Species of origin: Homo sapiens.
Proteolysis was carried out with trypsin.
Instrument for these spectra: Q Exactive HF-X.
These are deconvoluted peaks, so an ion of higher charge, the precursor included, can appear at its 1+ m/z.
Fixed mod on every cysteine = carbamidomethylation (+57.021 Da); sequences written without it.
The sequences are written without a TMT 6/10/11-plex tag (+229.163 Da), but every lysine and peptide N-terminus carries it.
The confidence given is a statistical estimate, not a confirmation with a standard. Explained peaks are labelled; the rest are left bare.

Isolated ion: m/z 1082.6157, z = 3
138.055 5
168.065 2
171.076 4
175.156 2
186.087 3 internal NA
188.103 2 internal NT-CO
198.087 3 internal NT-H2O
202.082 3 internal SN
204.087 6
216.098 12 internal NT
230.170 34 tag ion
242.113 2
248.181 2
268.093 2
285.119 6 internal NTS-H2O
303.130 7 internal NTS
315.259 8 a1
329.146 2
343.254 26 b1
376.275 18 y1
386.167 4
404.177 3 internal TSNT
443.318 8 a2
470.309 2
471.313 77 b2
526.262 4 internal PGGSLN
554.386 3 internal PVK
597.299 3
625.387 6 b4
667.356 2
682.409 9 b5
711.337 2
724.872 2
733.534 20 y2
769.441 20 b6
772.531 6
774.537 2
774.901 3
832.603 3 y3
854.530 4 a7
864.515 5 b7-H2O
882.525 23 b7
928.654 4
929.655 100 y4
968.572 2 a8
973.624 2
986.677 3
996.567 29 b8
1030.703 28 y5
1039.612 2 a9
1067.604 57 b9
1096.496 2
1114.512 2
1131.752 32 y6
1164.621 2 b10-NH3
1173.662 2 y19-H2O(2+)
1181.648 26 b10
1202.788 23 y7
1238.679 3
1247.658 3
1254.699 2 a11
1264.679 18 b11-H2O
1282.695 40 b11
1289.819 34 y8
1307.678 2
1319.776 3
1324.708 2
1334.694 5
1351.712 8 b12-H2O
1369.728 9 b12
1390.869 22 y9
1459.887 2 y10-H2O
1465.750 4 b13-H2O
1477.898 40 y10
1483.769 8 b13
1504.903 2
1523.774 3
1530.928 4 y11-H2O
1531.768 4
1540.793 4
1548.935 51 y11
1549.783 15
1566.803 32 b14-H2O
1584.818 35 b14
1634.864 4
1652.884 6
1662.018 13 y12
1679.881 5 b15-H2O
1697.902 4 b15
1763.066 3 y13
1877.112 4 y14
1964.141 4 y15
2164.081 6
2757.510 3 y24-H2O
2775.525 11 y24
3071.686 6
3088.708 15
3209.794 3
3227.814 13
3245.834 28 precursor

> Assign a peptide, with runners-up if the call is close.
LQPGGSLNANTSNTIASTSATTPVKK
How sure: confident, 99%
Lower-ranked matches: none

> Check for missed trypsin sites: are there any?
1, located after K25.